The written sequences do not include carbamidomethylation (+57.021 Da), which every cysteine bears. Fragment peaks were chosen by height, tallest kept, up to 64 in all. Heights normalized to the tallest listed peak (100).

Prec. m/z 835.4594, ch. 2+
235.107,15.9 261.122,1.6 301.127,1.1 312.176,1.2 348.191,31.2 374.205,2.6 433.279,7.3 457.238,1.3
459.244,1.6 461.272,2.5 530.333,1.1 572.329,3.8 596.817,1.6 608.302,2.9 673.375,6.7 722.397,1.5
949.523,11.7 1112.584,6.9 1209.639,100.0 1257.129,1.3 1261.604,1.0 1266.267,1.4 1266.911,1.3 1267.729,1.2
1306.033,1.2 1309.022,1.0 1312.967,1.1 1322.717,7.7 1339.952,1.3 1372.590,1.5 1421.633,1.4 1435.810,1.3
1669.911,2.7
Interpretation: YALLPYLYTLFHR (99%)
Molecular formula: C84H120N18O18 | Precursor error: +0.9 ppm | Explained intensity: 90% | Protein match: Lysosomal alpha-glucosidase (Gaa, P70699) | Position in protein: 703-715 | Organism: Mus musculus | Neutral mass: 1668.904 Da | Residues the ladder does not order: Y1-A2, L7-Y8, H12-R13
Fragment assignments: b2 (235.107); int. PY (261.122); y2 (312.176); b3 (348.191); int. LPY (374.205); a4 (433.279); y3 (459.244); b4 (461.272); y4 (572.329); y5 (673.375); y7 (949.523); y8 (1112.584); y9 (1209.639); y10 (1322.717); y11 (1435.810); precursor (1669.911)

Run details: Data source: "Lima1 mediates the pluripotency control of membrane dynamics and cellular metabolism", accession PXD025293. In terms of species, the sample is from Mus musculus. Conditions of this sample: treatment: proximity-dependent biotinylation of Lima1 interactors; extract: anti-biotin antibody enrichment of biotinylated peptides. The protein sample was treated with trypsin for digestion. Mass spectrometer used: timsTOF Pro. Charge deconvolution was applied to those fragments whose charge was readable.